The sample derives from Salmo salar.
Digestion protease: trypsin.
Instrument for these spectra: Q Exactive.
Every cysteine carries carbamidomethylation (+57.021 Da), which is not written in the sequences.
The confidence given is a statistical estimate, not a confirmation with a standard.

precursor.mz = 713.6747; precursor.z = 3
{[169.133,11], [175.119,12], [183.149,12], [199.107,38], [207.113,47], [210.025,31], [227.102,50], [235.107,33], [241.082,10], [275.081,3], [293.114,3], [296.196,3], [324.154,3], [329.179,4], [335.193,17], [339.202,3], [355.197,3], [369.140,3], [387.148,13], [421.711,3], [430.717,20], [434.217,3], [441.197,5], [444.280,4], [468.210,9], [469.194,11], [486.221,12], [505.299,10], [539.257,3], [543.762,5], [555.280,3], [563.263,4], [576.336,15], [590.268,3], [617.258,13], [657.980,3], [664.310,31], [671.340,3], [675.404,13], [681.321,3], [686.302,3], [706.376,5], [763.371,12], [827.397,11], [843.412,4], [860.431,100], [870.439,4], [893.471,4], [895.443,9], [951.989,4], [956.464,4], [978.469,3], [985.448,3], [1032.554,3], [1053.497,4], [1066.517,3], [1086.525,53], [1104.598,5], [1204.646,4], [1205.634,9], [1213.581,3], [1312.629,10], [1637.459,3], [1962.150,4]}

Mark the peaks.
175.119	y1
199.107	int. PE-CO
227.102	int. PE
241.082	b2-NH3
324.154	int. PEP
369.140	b3-H2O
387.148	b3
421.711	y7-H2O^2+
430.717	y7^2+
434.217	y3
468.210	b4-H2O
469.194	b4-NH3
486.221	b4
543.762	y9^2+
563.263	y4
617.258	b5
664.310	y5
763.371	y6
827.397	b7
843.412	y7-NH3
860.431	y7
1053.497	b9
1086.525	y9
1312.629	y11

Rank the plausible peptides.
1) QEEVMPLPEPEPVTECVR (99%)

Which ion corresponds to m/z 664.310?
m/z 664.310 corresponds to y5, i.e. the last 5 residues (TECVR), charge 1+.